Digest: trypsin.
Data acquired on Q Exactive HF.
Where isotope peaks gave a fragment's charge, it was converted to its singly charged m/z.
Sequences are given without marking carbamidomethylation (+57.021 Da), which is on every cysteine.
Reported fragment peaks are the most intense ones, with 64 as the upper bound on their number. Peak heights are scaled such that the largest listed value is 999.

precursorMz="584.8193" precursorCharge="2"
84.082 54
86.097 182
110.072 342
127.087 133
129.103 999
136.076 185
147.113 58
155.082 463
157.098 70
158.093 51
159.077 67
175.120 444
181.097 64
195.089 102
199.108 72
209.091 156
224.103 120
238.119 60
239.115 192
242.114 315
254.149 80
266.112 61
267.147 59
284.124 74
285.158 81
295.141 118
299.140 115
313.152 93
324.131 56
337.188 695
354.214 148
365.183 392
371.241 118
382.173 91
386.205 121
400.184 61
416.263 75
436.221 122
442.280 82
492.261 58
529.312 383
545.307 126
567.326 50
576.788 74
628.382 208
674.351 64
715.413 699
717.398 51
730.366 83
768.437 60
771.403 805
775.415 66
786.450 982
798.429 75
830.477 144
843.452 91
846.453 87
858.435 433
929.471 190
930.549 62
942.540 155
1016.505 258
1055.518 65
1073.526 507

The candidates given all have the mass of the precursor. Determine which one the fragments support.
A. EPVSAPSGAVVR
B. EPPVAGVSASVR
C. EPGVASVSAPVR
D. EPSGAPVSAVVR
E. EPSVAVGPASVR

C

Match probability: 0.99
Fragment matches:
  786.450 y(8)
  715.413 y(7)
  175.120 y(1)
  365.183 b(4)-H2O
  529.312 y(5)
  628.382 y(6)
  209.091 b(2)-H2O
  942.540 y(10)
  354.214 y(3)-NH3
  436.221 b(5)-H2O
  371.241 y(3)
  442.280 y(4)
  254.149 int PGV
  284.124 b(3)
  199.108 a(2)
  266.112 b(3)-H2O
  768.437 y(8)-H2O
  158.093 y(1)-NH3